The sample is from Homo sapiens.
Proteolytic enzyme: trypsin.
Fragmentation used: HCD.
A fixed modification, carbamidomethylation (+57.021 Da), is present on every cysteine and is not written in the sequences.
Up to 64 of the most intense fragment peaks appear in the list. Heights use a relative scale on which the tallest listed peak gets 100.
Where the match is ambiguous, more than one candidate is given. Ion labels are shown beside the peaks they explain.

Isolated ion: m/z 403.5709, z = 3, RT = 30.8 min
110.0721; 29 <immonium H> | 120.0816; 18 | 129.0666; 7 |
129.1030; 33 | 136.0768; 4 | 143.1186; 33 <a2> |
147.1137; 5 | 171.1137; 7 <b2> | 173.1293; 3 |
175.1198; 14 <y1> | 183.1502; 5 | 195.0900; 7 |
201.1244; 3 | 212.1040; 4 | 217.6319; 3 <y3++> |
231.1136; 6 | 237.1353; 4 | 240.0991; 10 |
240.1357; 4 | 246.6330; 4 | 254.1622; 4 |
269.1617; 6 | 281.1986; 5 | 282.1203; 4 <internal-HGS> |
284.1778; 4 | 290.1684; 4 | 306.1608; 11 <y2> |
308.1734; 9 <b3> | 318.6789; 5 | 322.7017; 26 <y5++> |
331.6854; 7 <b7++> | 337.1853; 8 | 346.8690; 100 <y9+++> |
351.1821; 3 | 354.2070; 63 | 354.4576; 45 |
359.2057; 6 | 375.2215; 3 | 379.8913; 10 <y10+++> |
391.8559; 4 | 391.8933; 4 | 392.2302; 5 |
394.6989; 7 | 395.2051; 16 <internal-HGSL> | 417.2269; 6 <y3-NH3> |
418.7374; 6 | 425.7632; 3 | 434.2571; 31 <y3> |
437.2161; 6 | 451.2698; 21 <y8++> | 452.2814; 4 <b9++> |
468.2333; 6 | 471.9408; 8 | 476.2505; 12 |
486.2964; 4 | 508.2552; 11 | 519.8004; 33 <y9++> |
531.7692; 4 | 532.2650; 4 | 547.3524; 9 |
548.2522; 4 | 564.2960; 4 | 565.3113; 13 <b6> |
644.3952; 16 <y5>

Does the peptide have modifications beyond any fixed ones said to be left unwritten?
No modifications to list.

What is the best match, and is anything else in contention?
AVHGSLPIKMR
Confidence: near certain